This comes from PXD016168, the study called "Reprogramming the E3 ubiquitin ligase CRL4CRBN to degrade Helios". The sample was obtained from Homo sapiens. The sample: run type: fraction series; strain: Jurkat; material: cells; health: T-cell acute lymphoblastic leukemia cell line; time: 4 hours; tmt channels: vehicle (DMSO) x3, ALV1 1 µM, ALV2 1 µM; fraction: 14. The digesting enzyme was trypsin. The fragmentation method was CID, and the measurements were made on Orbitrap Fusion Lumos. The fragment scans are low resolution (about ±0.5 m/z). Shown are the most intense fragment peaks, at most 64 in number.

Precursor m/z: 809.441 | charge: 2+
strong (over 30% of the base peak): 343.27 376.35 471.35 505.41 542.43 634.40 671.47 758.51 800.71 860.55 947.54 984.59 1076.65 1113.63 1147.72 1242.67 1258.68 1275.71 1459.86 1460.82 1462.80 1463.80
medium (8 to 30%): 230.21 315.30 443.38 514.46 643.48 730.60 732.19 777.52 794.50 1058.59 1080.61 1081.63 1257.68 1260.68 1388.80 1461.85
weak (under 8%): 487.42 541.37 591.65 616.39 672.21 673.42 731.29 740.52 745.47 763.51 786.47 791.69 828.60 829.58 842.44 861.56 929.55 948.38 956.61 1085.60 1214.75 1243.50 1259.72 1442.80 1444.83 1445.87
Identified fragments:
376.35: y1 +K(tmt)
505.41: y2 +E
634.40: y3 +E
763.51: y4 +E
860.55: y5 +P
947.54: y6 +S
1076.65: y7 +E
1147.72: y8 +A
1275.71: y9 +Q
343.27: b1 +(tmt)-L
471.35: b2 +Q
542.43: b3 +A
671.47: b4 +E
758.51: b5 +S
984.59: b7 +PE
1113.63: b8 +E
1242.67: b9 +E
487.42: y2-H2O
616.39: y3-H2O
745.47: y4-H2O
842.44: y5-H2O
929.55: y6-H2O
1058.59: y7-H2O
1257.68: y9-H2O
1258.68: y9-NH3
740.52: b5-H2O
315.30: a1
443.38: a2
514.46: a3
643.48: a4
730.60: a5
956.61: a7
1085.60: a8
1214.75: a9
800.71: precursor-H2O++
861.56: y5 M+1
948.38: y6 M+1
1243.50: b9 M+1
1259.72: y9-NH3 M+1
Rank 1: (tmt)-LQAESPEEEK(tmt)
ID confidence: very high
Also possible: none in contention
Calculated mass: 1616.8663 Da; Intensity explained: 74%; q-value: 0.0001; From protein: Kinesin-like protein KIF21B (KIF21B, O75037); Protein positions: 964-973; Organism: Homo sapiens; Stretches of unproven order: none